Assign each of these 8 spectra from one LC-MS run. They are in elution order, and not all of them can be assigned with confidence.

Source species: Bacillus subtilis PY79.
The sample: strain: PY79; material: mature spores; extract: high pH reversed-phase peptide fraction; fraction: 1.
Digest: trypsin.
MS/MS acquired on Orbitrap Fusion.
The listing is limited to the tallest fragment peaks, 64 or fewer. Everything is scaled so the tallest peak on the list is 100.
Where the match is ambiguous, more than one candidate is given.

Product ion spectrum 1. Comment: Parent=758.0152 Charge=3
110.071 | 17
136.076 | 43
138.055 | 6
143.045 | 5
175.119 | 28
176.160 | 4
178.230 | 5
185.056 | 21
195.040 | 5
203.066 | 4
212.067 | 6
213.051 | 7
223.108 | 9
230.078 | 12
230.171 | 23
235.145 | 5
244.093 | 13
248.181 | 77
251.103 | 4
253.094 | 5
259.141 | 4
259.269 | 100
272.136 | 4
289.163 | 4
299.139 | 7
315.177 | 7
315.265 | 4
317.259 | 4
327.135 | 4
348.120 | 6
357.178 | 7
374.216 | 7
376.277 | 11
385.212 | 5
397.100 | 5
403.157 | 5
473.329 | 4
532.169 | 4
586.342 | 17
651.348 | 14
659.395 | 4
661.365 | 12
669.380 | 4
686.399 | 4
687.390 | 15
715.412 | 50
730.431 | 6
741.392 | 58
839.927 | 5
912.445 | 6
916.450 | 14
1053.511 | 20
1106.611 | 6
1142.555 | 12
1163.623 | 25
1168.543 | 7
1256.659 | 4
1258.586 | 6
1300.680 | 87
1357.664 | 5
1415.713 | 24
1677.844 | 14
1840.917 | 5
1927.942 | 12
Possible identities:
1. (+229.16)-DNN(+0.98)SYYVDHGSEGTNITR - unlikely, 20%
2. (+229.16)-DN(+0.98)NSYYVDHGSEGTNITR - unlikely, 15%
Peak assignments (best match): 175.12 [y1]; 661.37 [y6]; 259.14 [y2-NH3]; 916.45 [y9-H2O]; 1053.51 [y10-H2O]; 1168.54 [y11-H2O]; 110.07 [Imm-H]; 136.08 [Imm-Y]; 230.17 [intact tag]

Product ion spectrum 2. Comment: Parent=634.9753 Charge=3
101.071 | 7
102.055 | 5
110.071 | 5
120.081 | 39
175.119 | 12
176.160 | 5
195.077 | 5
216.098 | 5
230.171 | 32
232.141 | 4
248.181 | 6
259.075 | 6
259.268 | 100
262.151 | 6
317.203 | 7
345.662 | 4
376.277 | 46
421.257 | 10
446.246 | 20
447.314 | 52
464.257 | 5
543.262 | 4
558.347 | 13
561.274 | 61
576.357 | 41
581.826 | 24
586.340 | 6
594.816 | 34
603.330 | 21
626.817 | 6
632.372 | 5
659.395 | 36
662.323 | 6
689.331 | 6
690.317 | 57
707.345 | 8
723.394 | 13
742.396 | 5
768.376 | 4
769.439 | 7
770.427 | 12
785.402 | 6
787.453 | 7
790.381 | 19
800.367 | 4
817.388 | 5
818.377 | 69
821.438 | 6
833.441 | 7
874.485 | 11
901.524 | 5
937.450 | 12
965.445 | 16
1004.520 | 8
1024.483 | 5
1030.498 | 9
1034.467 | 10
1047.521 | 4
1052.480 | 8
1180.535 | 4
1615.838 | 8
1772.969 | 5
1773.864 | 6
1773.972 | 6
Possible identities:
1. (+229.16)-SEN(+0.98)EQFSQM(+15.99)EAK(+229.16) - confident, 99%
Peak assignments: 376.28 [y1]; 447.31 [y2]; 576.36 [y3]; 723.39 [y4]; 317.20 [b1]; 446.25 [b2]; 561.27 [b3]; 690.32 [b4]; 818.38 [b5]; 965.45 [b6]; 1052.48 [b7]; 1180.54 [b8]; 558.35 [y3-H2O]; 659.40 [y4-CH4SO]; 787.45 [y5-CH4SO]; 833.44 [y5-H2O]; 874.49 [y6-CH4SO]; 543.26 [b3-H2O]; 800.37 [b5-H2O]; 1034.47 [b7-H2O]; 662.32 [a4]; 790.38 [a5]; 937.45 [a6]; 1024.48 [a7]; 216.10 [internal-SQ]; 101.07 [Imm-Q]; 102.06 [Imm-E]; 120.08 [Imm-F]; 230.17 [intact tag]

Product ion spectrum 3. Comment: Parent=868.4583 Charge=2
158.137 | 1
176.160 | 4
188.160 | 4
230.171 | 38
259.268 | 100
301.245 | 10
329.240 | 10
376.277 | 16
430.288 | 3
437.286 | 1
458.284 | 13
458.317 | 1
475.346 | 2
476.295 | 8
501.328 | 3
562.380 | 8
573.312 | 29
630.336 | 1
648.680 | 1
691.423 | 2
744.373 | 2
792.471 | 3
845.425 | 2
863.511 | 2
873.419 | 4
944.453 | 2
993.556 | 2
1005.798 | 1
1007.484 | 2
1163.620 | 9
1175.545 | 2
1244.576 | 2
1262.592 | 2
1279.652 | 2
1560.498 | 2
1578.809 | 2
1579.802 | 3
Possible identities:
1. (+229.16)-VEN(+0.98)GNEATESVK(+229.16) - confident, 99%
Peak assignments: 376.28 [y1]; 475.35 [y2]; 562.38 [y3]; 691.42 [y4]; 792.47 [y5]; 863.51 [y6]; 1163.62 [y9]; 329.24 [b1]; 458.28 [b2]; 573.31 [b3]; 630.34 [b4]; 744.37 [b5]; 873.42 [b6]; 944.45 [b7]; 458.32 [y2-NH3]; 301.25 [a1]; 430.29 [a2]; 845.43 [a6]; 230.17 [intact tag]

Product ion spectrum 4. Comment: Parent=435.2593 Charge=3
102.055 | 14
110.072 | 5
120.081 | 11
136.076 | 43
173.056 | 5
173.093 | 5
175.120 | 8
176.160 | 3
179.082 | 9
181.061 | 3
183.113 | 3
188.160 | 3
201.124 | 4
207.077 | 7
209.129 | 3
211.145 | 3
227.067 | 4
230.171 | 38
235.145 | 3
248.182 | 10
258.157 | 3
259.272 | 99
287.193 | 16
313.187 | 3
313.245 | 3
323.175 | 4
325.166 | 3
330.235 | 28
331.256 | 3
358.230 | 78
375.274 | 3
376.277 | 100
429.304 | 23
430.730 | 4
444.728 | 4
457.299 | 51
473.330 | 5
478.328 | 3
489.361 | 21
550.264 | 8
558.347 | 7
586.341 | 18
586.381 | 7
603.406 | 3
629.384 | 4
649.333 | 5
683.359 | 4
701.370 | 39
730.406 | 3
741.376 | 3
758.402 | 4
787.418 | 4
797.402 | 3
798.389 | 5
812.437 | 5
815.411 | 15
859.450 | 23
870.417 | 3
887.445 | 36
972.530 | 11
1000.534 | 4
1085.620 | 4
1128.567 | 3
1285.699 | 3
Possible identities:
1. (+229.16)-GAVEN(+0.98)NLK(+229.16) - confident, 99%
Peak assignments: 376.28 [y1]; 489.36 [y2]; 603.41 [y3]; 287.19 [b1]; 358.23 [b2]; 457.30 [b3]; 586.34 [b4]; 701.37 [b5]; 815.41 [b6]; 586.38 [y3-NH3]; 683.36 [b5-H2O]; 797.40 [b6-H2O]; 798.39 [b6-NH3]; 330.24 [a2]; 429.30 [a3]; 558.35 [a4]; 787.42 [a6]; 102.06 [Imm-E]; 230.17 [intact tag]

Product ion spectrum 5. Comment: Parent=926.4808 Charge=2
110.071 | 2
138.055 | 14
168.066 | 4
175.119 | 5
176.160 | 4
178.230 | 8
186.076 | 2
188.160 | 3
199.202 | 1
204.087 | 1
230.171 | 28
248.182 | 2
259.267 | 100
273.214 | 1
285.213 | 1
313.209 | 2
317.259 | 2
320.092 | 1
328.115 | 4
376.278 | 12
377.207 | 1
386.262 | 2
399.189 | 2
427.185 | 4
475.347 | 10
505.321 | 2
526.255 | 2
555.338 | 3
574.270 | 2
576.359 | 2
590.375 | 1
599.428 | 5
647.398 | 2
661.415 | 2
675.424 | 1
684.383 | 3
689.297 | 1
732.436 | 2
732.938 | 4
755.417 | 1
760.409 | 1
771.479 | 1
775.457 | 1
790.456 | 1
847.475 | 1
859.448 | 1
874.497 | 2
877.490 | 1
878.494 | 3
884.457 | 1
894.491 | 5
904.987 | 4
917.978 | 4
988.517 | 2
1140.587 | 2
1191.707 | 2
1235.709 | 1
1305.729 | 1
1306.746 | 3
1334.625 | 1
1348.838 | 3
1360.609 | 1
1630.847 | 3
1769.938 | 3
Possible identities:
1. (+229.16)-M(+15.99)LEEAEQQAAEK(+229.16) isolated at M+1 - likely, 80%
Peak assignments: 376.28 [y1]; 505.32 [y2]; 576.36 [y3]; 647.40 [y4]; 775.46 [y5]; 377.21 [b1]; 555.34 [b3-CH4SO]; 684.38 [b4-CH4SO]; 755.42 [b5-CH4SO]; 884.46 [b6-CH4SO]; 1140.59 [b8-CH4SO]; 230.17 [intact tag]

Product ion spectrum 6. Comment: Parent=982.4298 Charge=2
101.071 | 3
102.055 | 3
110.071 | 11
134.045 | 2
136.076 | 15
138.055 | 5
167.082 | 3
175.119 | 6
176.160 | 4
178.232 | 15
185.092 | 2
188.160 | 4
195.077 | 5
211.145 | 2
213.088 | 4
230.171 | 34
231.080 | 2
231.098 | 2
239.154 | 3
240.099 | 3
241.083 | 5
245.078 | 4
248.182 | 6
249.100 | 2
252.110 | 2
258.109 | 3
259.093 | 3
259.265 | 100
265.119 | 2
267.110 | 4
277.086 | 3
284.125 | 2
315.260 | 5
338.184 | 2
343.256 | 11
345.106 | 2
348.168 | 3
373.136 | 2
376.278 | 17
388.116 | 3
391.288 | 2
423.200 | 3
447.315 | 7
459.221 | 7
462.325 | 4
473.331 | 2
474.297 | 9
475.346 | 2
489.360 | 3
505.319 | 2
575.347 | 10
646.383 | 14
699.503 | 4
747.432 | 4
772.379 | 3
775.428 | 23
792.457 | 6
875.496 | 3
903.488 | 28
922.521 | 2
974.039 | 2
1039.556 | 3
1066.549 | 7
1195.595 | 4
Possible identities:
1. (+229.16)-LMTAEQYEEM(+15.99)TQED isolated at M+1 - confident, 99%
Peak assignments: 134.05 [y1]; 343.26 [b1]; 474.30 [b2]; 575.35 [b3]; 646.38 [b4]; 775.43 [b5]; 903.49 [b6]; 1066.55 [b7]; 1195.60 [b8]; 245.08 [y2-H2O]; 373.14 [y3-H2O]; 315.26 [a1]; 747.43 [a5]; 875.50 [a6]; 101.07 [Imm-Q]; 102.06 [Imm-E]; 136.08 [Imm-Y]; 230.17 [intact tag]

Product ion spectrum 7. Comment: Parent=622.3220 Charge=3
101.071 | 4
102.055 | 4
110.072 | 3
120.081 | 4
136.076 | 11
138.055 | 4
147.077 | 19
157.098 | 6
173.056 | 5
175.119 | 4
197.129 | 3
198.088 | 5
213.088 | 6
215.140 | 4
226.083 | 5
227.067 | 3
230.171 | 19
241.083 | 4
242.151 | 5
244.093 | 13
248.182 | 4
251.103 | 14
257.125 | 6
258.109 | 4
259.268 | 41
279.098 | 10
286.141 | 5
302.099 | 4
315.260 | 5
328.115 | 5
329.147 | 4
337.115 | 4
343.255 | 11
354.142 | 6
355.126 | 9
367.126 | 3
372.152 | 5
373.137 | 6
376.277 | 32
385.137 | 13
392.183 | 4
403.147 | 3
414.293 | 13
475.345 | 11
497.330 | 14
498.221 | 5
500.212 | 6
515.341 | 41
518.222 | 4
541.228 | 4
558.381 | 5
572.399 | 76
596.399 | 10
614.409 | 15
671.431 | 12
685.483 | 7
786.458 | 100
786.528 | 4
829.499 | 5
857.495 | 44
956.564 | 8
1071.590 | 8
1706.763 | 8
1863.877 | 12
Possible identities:
1. (+229.16)-IATVGDAVN(+0.98)YIQN(+0.98)QQ - probable, 85%
2. (+229.16)-IATVGDAVN(+0.98)YIQ(+0.98)NQQ - unlikely, 5%
Peak assignments (best match): 147.08 [y1]; 518.22 [y4]; 343.26 [b1]; 414.29 [b2]; 515.34 [b3]; 614.41 [b4]; 671.43 [b5]; 786.46 [b6]; 857.50 [b7]; 956.56 [b8]; 1071.59 [b9]; 257.13 [y2-H2O]; 258.11 [y2-NH3]; 372.15 [y3-H2O]; 373.14 [y3-NH3]; 500.21 [y4-H2O]; 497.33 [b3-H2O]; 596.40 [b4-H2O]; 315.26 [a1]; 829.50 [a7]; 157.10 [internal-VG]; 173.06 [internal-GD]; 242.15 [internal-IQ]; 244.09 [internal-QN(+0.98)]; 251.10 [internal-N(+0.98)Y-CO]; 279.10 [internal-N(+0.98)Y]; 286.14 [internal-DAV]; 392.18 [internal-N(+0.98)YI]; 101.07 [Imm-Q]; 136.08 [Imm-Y]; 230.17 [intact tag]

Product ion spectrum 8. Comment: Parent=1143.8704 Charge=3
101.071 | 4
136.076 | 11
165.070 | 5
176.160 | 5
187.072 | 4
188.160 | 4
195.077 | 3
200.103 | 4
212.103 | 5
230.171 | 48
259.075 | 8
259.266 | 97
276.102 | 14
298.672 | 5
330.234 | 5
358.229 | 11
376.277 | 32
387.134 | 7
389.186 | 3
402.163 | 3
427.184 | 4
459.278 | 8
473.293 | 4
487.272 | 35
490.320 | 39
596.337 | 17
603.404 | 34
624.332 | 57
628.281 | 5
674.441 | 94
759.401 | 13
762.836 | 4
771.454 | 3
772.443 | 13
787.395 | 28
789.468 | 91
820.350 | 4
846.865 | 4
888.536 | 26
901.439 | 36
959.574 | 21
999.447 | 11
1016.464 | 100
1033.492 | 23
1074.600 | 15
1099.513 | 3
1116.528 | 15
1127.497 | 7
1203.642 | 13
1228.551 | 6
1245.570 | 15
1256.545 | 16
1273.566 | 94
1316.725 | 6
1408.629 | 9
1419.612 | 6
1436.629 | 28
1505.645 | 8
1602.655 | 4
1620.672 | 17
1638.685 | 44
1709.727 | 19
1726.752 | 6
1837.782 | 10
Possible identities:
1. (+229.16)-QEHYNDQEYSDAQM(+15.99)QLEDAVN(+0.98)ALNK(+229.16) isolated at M+1 - probable, 90%
Peak assignments: 376.28 [y1]; 490.32 [y2]; 603.40 [y3]; 674.44 [y4]; 789.47 [y5]; 888.54 [y6]; 959.57 [y7]; 1074.60 [y8]; 1203.64 [y9]; 1316.73 [y10]; 358.23 [b1]; 487.27 [b2]; 624.33 [b3]; 787.40 [b4]; 901.44 [b5]; 1016.46 [b6]; 1273.57 [b8]; 1436.63 [b9]; 1638.69 [b11]; 1709.73 [b12]; 1837.78 [b13]; 473.29 [y2-NH3]; 772.44 [y5-NH3]; 999.45 [b6-NH3]; 1127.50 [b7-NH3]; 1256.55 [b8-NH3]; 628.28 [b8-H2O(2+)]; 1419.61 [b9-NH3]; 1505.65 [b10-H2O]; 1620.67 [b11-H2O]; 330.23 [a1]; 459.28 [a2]; 596.34 [a3]; 759.40 [a4]; 1245.57 [a8]; 1408.63 [a9]; 187.07 [internal-DA]; 200.10 [internal-AQ]; 276.10 [internal-QM(+15.99)]; 389.19 [internal-M(+15.99)QL]; 402.16 [internal-SDAQ]; 101.07 [Imm-Q]; 136.08 [Imm-Y]; 230.17 [intact tag]